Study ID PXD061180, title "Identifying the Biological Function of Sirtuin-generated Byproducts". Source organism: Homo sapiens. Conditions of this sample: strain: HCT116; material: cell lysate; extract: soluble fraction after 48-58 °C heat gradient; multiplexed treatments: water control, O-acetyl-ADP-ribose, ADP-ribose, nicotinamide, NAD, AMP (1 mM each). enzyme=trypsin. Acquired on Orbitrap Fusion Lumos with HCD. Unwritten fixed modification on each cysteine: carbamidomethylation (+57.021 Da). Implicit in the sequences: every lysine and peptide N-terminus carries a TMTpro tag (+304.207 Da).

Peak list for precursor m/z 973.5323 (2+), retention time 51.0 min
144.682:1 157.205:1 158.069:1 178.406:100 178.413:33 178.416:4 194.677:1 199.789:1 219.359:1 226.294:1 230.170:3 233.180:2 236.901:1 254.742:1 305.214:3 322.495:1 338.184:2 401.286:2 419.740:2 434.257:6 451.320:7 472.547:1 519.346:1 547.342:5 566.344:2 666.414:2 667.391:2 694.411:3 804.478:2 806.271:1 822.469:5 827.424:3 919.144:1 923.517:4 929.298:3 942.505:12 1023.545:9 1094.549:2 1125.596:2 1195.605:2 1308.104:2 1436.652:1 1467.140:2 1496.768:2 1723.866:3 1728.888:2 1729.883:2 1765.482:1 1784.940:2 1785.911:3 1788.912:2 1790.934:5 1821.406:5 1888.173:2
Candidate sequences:
1) ELFQTPVCTDK, 0.99
Modifications: only the fixed ones
Elemental formula: C74[13C]14H142N16[15N]4O26S
Share of listed intensity explained: 19%
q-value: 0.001
Protein match: Proliferation marker protein Ki-67 (MKI67, P46013)
Location: 1472-1482
Neutral mass: 1945.050 Da
Order taken from the database: P6-V7
Fragment annotation: [(305.214, "tag ion"), (434.257, "b1"), (451.320, "y1"), (519.346, "a2"), (547.342, "b2"), (566.344, "y2"), (666.414, "a3"), (667.391, "y3"), (694.411, "b3"), (822.469, "b4"), (827.424, "y4"), (923.517, "b5"), (1023.545, "y6")]